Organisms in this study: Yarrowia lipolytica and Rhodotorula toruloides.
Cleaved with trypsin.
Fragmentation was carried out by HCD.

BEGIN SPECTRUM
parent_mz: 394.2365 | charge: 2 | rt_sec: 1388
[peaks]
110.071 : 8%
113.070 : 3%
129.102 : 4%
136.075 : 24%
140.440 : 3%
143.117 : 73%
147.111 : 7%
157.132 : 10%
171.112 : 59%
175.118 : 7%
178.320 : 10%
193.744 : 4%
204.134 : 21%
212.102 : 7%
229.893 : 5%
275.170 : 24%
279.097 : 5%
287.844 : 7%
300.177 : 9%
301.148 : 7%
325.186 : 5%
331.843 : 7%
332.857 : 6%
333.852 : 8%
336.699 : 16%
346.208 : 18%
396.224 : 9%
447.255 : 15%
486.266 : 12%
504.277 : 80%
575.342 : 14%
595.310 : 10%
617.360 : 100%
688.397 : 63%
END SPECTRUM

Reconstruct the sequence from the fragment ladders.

Precursor: m/z 394.2365; charge: 2+; neutral mass: 786.458 Da.

y fragments, read from the C-terminus, starting with one water and one proton (19.018):
y1 147.111: +128.093 = K
y2 204.134: +57.023 = G
y3 275.170: +71.036 = A
y4 346.208: +71.038 = A
y5 447.255: +101.047 = T
y6 504.277: +57.022 = G
y7 617.360: +113.083 = L/I
y8 688.397: +71.037 = A
MH+ - last y ion: 99.07 = V

With a calculated mass of 786.460 Da, VALGTAAGK is the matched peptide. Telling L from I takes more than these masses.

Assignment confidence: 99%
Labelled peaks: 129.102 y1-H2O, 143.117 a2, 147.111 y1, 171.112 b2, 204.134 y2, 275.170 y3, 300.177 y7-H2O++, 301.148 internal-GTAA, 346.208 y4, 447.255 y5, 486.266 y6-H2O, 504.277 y6, 617.360 y7, 688.397 y8